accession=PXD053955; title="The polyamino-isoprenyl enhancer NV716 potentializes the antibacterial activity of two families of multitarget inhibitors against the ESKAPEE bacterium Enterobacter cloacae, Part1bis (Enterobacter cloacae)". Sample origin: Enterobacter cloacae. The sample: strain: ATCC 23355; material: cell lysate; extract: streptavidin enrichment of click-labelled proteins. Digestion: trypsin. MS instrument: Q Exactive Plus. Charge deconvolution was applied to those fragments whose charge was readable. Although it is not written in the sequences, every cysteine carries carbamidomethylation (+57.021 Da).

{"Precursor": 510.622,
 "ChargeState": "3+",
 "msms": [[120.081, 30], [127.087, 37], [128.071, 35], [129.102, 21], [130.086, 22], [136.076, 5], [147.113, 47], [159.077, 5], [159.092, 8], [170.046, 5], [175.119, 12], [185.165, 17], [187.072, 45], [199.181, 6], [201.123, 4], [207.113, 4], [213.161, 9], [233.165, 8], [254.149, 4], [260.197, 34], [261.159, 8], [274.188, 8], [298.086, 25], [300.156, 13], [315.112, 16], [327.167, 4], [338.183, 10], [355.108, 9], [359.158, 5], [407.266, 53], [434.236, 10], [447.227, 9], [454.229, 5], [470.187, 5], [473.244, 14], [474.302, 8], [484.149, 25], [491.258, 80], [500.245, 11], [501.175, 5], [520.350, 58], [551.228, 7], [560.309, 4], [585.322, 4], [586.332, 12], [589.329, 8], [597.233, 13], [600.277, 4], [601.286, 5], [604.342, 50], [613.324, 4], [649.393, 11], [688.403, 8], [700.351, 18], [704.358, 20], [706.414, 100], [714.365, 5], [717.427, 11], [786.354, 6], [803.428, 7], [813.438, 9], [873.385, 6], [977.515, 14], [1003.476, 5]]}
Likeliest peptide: VLESGVDILIGTTGR - near certain
Modified residues: none | Molecular formula: C66H116N18O23 | Matched intensity: 23% | Bond coverage: 8 of 14 | Source protein: ATP-dependent RNA helicase RhlB (rhlB, A0AB37VP67) | Protein positions: 130-144 | Neutral mass: 1528.844 Da | Order not shown by the fragments: V1-L2, E3-V6, T12-G14
Identified fragments:
y1: 175.119
a2: 185.165
b2: 213.161
int. SGVD: 359.158
y4: 434.236
y5-H2O: 473.244
y5: 491.258
b6: 585.322
y6-H2O: 586.332
y6: 604.342
b7: 700.351
y7: 717.427
b8: 813.438